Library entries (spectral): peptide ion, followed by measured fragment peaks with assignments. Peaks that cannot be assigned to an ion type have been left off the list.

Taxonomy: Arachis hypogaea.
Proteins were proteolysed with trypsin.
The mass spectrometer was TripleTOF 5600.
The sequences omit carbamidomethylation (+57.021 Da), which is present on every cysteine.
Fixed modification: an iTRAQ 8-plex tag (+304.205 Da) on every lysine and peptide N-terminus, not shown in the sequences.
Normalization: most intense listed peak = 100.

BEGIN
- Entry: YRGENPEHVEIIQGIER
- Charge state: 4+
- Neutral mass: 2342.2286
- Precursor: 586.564
             mz    Relative (%)      assignment
        110.070             100          imm. H
       1150.578              66              b7
        924.472              39              b5
        602.325              35              y5
       1122.585              33              a7
        136.075              24          imm. Y
        175.117              23              y1
       1287.640              22              b8
        474.270              20              y4
       1021.536              16              b6
        939.539              14          y8-H2O
       1515.754              14             b10
       1259.639              12              a8
        957.540              11              y8
        828.484              11              y7
        505.917              10          b10 3+
END
P(correct): 0.99

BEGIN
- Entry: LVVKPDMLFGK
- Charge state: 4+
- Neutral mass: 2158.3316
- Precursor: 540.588
             mz    Relative (%)      assignment
        418.298             100              b1
        508.340              80              y2
        517.365              68              b2
        213.088              61         int(PD)
       1048.728              46              b4
        305.212              37       whole tag
        655.409              35              y3
       1260.812              34              b6
        451.318              32              y1
        344.129              23        int(PDM)
        390.303              14              a1
       1391.859              12              b7
       1020.736               8              a4
END
P(correct): 0.99

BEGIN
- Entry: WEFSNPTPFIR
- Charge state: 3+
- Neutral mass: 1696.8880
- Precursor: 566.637
             mz    Relative (%)      assignment
        620.327             100              b2
        532.336              98              y4
        730.421              54              y6
        175.119              50              y1
        305.211              44       whole tag
        712.416              41          y6-H2O
        491.298              40              b1
        836.412              39          b4-H2O
        633.376              36              y5
        159.091              35          imm. W
        767.407              30              b3
        463.307              25              a1
        968.492              23              b5
END
P(correct): 0.99

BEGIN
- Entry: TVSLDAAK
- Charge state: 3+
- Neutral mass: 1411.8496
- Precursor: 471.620
             mz    Relative (%)      assignment
        451.313             100              y1
        592.356              72              b3
        574.349              65          b3-H2O
        505.329              65              b2
        522.352              63              y2
        406.257              50              b1
        820.461              43              b5
        173.128              27      int(SL-CO)
        708.432              21              y4
        487.315              18          b2-H2O
        201.123              17         int(SL)
        593.394              15              y3
        159.076              13      int(DA-CO)
        187.072              11         int(DA)
        477.327               9              a2
END
P(correct): 0.99